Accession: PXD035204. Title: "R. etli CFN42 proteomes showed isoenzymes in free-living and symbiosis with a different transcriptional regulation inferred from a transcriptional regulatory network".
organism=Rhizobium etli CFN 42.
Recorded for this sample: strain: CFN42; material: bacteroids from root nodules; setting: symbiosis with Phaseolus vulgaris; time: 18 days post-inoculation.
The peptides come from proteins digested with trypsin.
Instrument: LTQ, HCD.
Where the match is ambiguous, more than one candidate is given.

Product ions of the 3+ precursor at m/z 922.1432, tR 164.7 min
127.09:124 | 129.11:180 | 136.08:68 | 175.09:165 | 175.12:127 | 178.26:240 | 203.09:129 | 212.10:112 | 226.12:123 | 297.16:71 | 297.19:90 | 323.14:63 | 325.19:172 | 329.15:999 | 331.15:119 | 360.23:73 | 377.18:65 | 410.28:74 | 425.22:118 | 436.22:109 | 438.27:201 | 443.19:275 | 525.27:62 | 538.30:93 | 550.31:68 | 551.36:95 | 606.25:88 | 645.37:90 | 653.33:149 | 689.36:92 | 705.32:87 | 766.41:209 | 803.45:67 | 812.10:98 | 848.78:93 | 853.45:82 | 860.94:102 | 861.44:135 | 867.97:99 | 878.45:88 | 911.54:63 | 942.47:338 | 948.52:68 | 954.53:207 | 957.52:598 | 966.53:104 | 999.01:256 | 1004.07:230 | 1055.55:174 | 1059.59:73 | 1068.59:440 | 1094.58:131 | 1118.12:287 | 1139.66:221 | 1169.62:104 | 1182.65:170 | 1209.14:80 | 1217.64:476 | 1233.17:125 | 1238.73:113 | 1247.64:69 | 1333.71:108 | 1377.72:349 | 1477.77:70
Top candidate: AMQPGGLLIYTNQPWHPQLEMIAR
How sure: 0.90
Mods: none
Error: +3.2 ppm
Matched intensity: 39%
Backbone bonds with an ion: 10 of 23
Protein: Hydrolase protein (RHE_CH03134, Q2K5I6)
Observed mass: 2763.408 Da
Marked peaks: 957.52 (y8) | 1217.64 (y21^2) | 1377.72 (y11) | 942.47 (y15^2) | 999.01 (y16^2) | 438.27 (internal PGGLL) | 1055.55 (y17^2) | 325.19 (internal PGGL) | 175.09 (a2) | 861.44 (y14^2 M+1) | 1094.58 (y9) | 203.09 (b2) | 175.12 (y1) | 331.15 (b3) | 212.10 (internal PGG) | 860.94 (y14^2) | 812.10 (y21^3) | 551.36 (internal PGGLLI) | 689.36 (y11^2) | 1209.14 (y21-17^2) | 136.08 (imm. Y)